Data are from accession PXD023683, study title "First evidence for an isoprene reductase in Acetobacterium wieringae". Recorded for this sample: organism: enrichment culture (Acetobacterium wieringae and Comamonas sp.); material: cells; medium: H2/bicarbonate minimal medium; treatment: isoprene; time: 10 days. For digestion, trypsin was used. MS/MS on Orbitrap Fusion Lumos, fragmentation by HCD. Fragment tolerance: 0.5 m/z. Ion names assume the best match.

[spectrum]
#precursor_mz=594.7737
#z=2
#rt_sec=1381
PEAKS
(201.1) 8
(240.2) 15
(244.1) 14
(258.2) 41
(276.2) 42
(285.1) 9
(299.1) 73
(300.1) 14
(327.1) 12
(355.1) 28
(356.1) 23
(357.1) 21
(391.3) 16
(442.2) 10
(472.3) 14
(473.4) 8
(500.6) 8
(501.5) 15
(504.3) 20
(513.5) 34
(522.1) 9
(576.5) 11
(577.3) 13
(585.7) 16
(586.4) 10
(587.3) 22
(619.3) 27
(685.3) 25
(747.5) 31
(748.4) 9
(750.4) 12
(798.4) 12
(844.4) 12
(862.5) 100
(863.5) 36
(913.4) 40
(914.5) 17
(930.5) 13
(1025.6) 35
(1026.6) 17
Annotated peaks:
276.2	y2 +EK
391.3	y3 +D
504.3	y4 +I
619.3	y5 +D
747.5	y6 +K
862.5	y7 +D
1025.6	y8 +Y
513.5	y8++
327.1	b2 +YY
442.2	b3 +D
685.3	b5 +KD
798.4	b6 +I
913.4	b7 +D
844.4	y7-H2O
299.1	a2
585.7	precursor-H2O++
748.4	y6 isotope
863.5	y7 isotope
914.5	b7 isotope
1026.6	y8 isotope
Call: YYDKDIDEK
Certainty: confident
Mods: none
Theoretical neutral mass: 1187.5346 Da
Matched intensity: 65%
Cleavages seen: 7 of 8
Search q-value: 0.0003
Measured neutral mass: 1187.533 Da